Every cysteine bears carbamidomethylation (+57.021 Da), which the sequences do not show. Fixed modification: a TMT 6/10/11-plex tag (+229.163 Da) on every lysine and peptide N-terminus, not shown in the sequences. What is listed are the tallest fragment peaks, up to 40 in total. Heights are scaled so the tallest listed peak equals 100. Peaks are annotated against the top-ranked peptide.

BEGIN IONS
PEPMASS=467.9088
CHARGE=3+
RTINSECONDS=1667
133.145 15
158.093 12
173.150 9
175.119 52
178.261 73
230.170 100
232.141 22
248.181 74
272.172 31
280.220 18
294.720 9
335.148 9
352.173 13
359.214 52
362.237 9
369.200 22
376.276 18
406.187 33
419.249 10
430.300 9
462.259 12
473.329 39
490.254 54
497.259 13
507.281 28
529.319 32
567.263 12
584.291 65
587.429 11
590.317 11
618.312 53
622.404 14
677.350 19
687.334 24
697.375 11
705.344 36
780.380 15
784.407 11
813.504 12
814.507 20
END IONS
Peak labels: 175.119 -> y1, 232.141 -> y2, 369.200 -> y3, 497.259 -> y4, 584.291 -> y5, 697.375 -> y6, 784.407 -> y7, 359.214 -> b1, 490.254 -> b2, 618.312 -> b3, 705.344 -> b4, 158.093 -> y1-NH3, 352.173 -> y3-NH3, 567.263 -> y5-NH3, 687.334 -> b4-H2O, 462.259 -> a2, 590.317 -> a3, 677.350 -> a4, 230.170 -> cleaved tag
Suggested sequence: EMQSLSQHGR 99%
Theoretical neutral mass: 1400.7033 Da | Backbone bonds with an ion: 9 of 9 | Measured neutral mass: 1400.705 Da

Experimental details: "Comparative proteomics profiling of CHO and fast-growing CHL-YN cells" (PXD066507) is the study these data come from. Organism of origin: Cricetulus griseus. Sample details: tmt channels: CHO-K1-IgG cells, CHL-YN-IgG cells, lung tissue (triplicates); fraction: 23. Enzyme used for proteolysis: trypsin. Fragmentation: HCD; instrument: Orbitrap Fusion Lumos.